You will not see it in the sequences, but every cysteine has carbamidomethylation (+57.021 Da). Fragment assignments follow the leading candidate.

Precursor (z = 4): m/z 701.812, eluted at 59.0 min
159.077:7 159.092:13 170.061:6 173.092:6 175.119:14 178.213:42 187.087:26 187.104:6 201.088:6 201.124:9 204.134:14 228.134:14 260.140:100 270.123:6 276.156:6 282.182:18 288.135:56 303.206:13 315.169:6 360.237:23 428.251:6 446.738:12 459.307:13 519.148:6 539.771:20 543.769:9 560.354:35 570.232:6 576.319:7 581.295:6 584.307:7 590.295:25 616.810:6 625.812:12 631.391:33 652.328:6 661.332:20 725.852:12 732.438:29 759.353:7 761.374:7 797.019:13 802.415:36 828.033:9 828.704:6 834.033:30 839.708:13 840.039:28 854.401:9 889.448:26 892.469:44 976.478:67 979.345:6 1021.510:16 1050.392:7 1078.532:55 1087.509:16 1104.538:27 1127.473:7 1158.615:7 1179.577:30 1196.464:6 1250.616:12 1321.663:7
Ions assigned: y1 +R 175.12, y3 +GK 360.24, y4 +V 459.31, y5 +T 560.35, y6 +A 631.39, y7 +T 732.44, y8 +C 892.47, y8²⁺ 446.74, y9 +E 1021.51, y10 +G 1078.53, y10²⁺ 539.77, y11 +T 1179.58, y11²⁺ 590.30, y12 +A 1250.62, y12²⁺ 625.81, y13 +A 1321.66, y13²⁺ 661.33, y14²⁺ +E 725.85, y15²⁺ +A 761.37, y17²⁺ +DA 854.40, y22³⁺ 797.02, y23³⁺ +Q 839.71, b2 +TW 288.14, y11-H2O²⁺ 581.30, y12-H2O²⁺ 616.81, y13-H2O²⁺ 652.33, b2-H2O 270.12, a2 260.14, int. TG 159.08, int. AT 173.09, int. AE 201.09, int. TV 201.12, int. KDA 315.17, int. QDCD 519.15, immonium W 159.09, y23³⁺ iso1 840.04
Potential peptides:
1. TWQDCDYKDAAEAATGECTATVGKR: 99%
Modified residues: only the fixed ones
Share of listed intensity explained: 62%
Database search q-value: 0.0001
Protein's organism: Macaca mulatta
Residues the ladder does not order: T1-W2, D4-K8, D9-A10, G23-K24

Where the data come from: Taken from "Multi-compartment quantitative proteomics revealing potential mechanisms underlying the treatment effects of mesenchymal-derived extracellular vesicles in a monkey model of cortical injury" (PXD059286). organism=Macaca mulatta. Recorded for this sample: material: depleted plasma; health: cortical injury of primary motor cortex; time: 14 days after injury (before second infusion). Enzymatic digestion was performed using trypsin. Acquired on Orbitrap Fusion Lumos with HCD.